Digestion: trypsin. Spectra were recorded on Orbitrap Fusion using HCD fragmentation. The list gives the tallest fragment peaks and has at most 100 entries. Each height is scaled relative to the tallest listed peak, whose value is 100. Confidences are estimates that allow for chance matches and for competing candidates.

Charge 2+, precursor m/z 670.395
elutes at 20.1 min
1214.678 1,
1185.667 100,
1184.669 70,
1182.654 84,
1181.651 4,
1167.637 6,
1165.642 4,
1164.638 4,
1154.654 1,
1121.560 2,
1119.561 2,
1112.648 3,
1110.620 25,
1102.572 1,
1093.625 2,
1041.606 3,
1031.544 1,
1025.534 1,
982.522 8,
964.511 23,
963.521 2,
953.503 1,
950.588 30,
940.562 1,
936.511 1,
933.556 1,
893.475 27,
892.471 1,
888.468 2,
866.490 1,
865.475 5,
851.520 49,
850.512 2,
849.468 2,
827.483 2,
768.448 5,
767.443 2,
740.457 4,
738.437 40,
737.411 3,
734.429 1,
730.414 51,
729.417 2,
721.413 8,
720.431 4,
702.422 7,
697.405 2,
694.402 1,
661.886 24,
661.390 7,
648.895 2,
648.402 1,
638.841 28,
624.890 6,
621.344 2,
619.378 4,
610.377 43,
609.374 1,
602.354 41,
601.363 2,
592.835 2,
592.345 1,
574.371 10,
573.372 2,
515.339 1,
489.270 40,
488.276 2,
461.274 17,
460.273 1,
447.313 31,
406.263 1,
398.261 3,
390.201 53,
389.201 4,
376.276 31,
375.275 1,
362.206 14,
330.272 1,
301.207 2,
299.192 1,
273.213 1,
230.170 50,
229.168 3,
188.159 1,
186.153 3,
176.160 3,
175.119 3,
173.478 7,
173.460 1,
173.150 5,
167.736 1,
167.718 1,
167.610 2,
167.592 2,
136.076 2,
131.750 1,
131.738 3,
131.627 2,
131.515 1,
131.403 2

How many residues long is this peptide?
The peptide is 7 residues long.

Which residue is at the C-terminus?
Lysine, symbol K.

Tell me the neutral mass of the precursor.
1338.775 Da, obtained as 2 × (m/z − 1.00728).

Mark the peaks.
| m/z | ion |
|---|---|
| 376.276 | y1 +K[TMT6plex] |
| 447.313 | y2 +A |
| 610.377 | y3 +Y |
| 738.437 | y4 +Q |
| 851.520 | y5 +L |
| 950.588 | y6 +V |
| 390.201 | b1 +[TMT6plex]-C[Carbamidomethyl] |
| 489.270 | b2 +V |
| 602.354 | b3 +L |
| 730.414 | b4 +Q |
| 893.475 | b5 +Y |
| 964.511 | b6 +A |
| 721.413 | y4-NH3 |
| 933.556 | y6-NH3 |
| 362.206 | a1 |
| 461.274 | a2 |
| 702.422 | a4 |
| 661.390 | precursor-H2O^2 |
| 661.886 | precursor-NH3^2 |
| 136.076 | Y immonium |
| 230.170 | tag ion |

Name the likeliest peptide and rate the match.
{"[TMT6plex]-C[Carbamidomethyl]VLQYAK[TMT6plex]": "99%"}

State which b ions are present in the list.
b1, b2, b3, b4, b5 and b6.

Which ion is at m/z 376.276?
You are looking at y1 at m/z 376.276, which corresponds to the last residue (K), charge 1+.

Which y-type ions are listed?
y1, y2, y3, y4, y5 and y6.

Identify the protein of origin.
Uncharacterized protein (CHLRE_01g015500v5, A8HPJ5), residues 10 to 16.